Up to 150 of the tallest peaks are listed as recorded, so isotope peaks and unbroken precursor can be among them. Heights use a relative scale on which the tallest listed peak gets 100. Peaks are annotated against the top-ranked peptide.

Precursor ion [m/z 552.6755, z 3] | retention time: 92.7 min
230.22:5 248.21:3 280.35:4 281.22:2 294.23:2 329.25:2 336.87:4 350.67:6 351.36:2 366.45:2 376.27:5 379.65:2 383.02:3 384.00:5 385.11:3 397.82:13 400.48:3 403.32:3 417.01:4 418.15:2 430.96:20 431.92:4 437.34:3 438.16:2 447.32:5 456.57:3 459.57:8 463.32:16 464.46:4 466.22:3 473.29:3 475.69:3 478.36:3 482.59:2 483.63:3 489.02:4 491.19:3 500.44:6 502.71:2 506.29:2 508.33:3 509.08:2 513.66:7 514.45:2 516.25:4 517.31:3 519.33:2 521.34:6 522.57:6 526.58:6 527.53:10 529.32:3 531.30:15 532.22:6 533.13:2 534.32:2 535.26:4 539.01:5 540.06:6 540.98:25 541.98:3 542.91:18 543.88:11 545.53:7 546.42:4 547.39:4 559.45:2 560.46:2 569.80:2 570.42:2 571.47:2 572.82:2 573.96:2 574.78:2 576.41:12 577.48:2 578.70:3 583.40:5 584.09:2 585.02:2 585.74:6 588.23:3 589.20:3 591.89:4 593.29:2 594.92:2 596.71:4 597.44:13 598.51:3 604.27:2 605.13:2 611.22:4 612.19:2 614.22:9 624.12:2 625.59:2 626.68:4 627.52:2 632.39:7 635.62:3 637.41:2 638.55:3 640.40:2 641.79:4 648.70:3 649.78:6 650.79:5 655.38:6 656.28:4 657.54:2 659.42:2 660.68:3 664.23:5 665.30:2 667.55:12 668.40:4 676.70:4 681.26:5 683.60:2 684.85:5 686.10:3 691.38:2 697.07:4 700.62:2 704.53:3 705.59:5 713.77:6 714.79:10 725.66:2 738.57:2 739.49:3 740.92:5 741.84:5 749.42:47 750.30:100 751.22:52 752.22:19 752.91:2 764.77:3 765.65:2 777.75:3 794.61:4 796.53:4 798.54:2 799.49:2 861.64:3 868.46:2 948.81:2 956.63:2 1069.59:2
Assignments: 376.27 y1, 463.32 y2, 576.41 y3, 739.49 y4, 796.53 y5, 1069.59 y7, 430.96 b3++, 540.98 b5++, 597.44 b6++, 464.46 y2 iso1, 577.48 y3 iso1
Possible sequences:
1) [+229.1629]-K[+229.1629]LC[+57.0215]GYLSK[+229.1629] (confidence 99%)
Modifications: a TMT 6/10/11-plex tag on the N-terminus, a TMT 6/10/11-plex tag on K1, carbamidomethylation on C3 and a TMT 6/10/11-plex tag on K8 | Formula: C67[13C]12H133N14[15N]3O18S | Precursor mass error: -0.1 ppm | Bonds covered: 6 of 7 | From protein: TBC1 domain family member 2A (TBC1D2, Q9BYX2) | Protein's organism: Homo sapiens | Neutral mass: 1655.005 Da | Stretches of unproven order: L2-C3

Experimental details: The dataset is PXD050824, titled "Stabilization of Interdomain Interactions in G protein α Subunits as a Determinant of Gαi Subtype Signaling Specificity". The analysed material came from Homo sapiens. Enzyme: trypsin. MS instrument: Orbitrap Fusion | fragmentation: CID. Fragment m/z values are accurate only to about 0.5.